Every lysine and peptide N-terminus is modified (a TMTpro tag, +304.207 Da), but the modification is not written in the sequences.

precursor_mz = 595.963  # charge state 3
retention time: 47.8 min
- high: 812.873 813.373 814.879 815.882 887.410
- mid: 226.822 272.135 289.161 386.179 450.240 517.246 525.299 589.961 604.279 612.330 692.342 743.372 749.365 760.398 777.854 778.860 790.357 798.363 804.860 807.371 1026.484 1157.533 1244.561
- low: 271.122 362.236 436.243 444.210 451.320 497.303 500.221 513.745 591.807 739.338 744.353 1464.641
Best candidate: GYSMRPWSNNNR (prob. 0.99)
Modified residues: only the fixed ones; Formula: C70[13C]7H117N23[15N]2O22S; Calculated mass: 1784.8701 Da; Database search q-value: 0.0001; Protein match: Uncharacterized protein (Bd2726, Q6MJP4); Protein's organism: Bdellovibrio bacteriovorus; Measured neutral mass: 1784.867 Da; Order taken from the database: N11-R12
Labelled peaks: {"y2-NH3": 272.135, "y2": 289.161, "b1": 362.236, "y3-NH3": 386.179, "y7^2": 444.210, "b5^2": 450.240, "a2": 497.303, "y4-NH3": 500.221, "y8-NH3^2": 513.745, "y4": 517.246, "b2": 525.299, "parent-H2O^3": 589.961, "b7^2": 591.807, "y5": 604.279, "b3": 612.330, "b9^2": 692.342, "b4": 743.372, "b10^2": 749.365, "y6": 790.357, "y7": 887.410, "y8-NH3": 1026.484, "y9-NH3": 1157.533, "y10-NH3": 1244.561}

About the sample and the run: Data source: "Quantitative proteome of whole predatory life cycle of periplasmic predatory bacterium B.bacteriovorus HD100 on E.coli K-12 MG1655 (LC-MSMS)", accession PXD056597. Material from Bdellovibrio bacteriovorus HD100 was analysed. Sample conditions: strain: HD100 and K-12 MG1655; material: cell pellet; genotype: wild type; medium: Ca/HEPES buffer. Cleaved with trypsin. Instrument = Orbitrap Fusion Lumos.